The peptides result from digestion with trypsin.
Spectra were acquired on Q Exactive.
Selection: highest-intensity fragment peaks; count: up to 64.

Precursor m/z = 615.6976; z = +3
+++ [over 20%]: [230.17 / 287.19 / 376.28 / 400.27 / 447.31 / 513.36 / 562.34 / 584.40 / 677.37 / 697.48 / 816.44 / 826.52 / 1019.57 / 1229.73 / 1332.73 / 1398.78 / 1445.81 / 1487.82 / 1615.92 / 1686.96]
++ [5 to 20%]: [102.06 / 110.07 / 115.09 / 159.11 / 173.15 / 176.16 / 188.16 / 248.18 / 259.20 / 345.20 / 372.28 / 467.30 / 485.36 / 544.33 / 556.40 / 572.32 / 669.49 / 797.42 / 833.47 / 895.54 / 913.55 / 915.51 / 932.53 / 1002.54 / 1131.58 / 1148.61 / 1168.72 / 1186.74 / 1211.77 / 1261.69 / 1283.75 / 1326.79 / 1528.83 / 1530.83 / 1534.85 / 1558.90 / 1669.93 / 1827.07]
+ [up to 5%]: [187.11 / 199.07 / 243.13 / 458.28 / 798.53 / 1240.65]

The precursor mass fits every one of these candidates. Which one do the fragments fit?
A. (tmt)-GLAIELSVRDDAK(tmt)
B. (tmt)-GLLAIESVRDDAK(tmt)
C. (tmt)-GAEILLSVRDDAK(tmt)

It's B: (tmt)-GLLAIESVRDDAK(tmt). Compare the matched b and y ions: 18 for A, 22 for B and 14 for C.

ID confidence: 0.99
Marked peaks: 102.06 -> Imm-E; 159.11 -> int(SV-CO); 187.11 -> int(SV); 230.17 -> tag ion; 243.13 -> int(IE); 259.20 -> a1; 287.19 -> b1; 372.28 -> a2; 376.28 -> y1; 400.27 -> b2; 447.31 -> y2; 485.36 -> a3; 513.36 -> b3; 544.33 -> y3-H2O; 556.40 -> a4; 562.34 -> y3; 584.40 -> b4; 669.49 -> a5; 677.37 -> y4; 697.48 -> b5; 798.53 -> a6; 816.44 -> y5-NH3; 826.52 -> b6; 833.47 -> y5; 895.54 -> b7-H2O; 913.55 -> b7; 915.51 -> y6-NH3; 932.53 -> y6; 1002.54 -> y7-NH3; 1019.57 -> y7; 1131.58 -> y8-NH3; 1148.61 -> y8; 1168.72 -> b9; 1261.69 -> y9; 1283.75 -> b10; 1332.73 -> y10; 1398.78 -> b11; 1445.81 -> y11; 1558.90 -> y12